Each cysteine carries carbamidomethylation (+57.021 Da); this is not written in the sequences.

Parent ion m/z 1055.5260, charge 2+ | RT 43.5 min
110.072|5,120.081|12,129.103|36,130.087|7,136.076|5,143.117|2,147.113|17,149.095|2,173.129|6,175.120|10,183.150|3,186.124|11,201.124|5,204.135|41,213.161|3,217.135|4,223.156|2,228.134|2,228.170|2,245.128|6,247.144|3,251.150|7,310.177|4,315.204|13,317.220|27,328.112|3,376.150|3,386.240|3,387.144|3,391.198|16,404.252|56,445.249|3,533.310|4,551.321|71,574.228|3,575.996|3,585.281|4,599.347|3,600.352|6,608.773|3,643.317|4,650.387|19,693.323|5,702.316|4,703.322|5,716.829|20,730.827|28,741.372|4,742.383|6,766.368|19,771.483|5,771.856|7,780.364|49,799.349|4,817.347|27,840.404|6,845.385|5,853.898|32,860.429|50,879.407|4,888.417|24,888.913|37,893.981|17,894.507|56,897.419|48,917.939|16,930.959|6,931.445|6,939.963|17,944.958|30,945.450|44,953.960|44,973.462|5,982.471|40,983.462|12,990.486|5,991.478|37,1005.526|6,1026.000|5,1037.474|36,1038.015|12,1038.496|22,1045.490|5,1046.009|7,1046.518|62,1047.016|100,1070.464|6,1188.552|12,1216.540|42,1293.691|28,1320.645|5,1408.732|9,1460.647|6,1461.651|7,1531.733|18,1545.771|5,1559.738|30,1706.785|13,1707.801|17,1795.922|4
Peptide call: KFDSSHDRNEPFVFSLGK [99%]
Modified residues: none
Elemental formula: C95H140N26O29
Monoisotopic mass: 2109.0280 Da
Precursor mass error: +4.5 ppm
Cleavages seen: 14 of 17
Protein match: Peptidyl-prolyl cis-trans isomerase FKBP5 (FKBP5, Q13451)
Position in protein: 66-83
Organism: Homo sapiens
Precursor neutral mass: 2109.037 Da
Stretches of unproven order: N9-E10, P11-F12
Ion assignments:
110.072: imm H
120.081: imm F
129.103: y1-H2O
130.087: y1-NH3
147.113: y1
173.129: int(SL-CO)
186.124: y2-H2O
201.124: int(SL)
204.135: y2
217.135: int(PF-CO)
245.128: int(PF)
247.144: int(FV)
317.220: y3
386.240: y4-H2O
391.198: b3
404.252: y4
533.310: y5-H2O
551.321: y5
608.773: b10 2+
650.387: y6
702.316: b6
730.827: b12 2+
771.856: b13-NH3 2+
780.364: b13 2+
799.349: b7-H2O
817.347: b7
845.385: b14-NH3 2+
853.898: b14 2+
860.429: y15 2+
888.417: b15-H2O 2+
888.913: b15-NH3 2+
894.507: y8
897.419: b15 2+
917.939: y16 2+
944.958: b16-H2O 2+
945.450: b16-NH3 2+
953.960: b16 2+
973.462: b8
982.471: b17 2+
991.478: y17 2+
1005.526: y9-H2O
1046.518: precursor-H2O 2+
1047.016: precursor-NH3 2+
1070.464: b9-NH3
1216.540: b10
1293.691: y11
1408.732: y12
1460.647: b12
1461.651: b12 isotope
1531.733: a13
1545.771: y13
1559.738: b13
1706.785: b14
1707.801: b14 isotope

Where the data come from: The sample derives from Homo sapiens. Protein digestion was performed with trypsin. For these spectra the fragmentation method was HCD.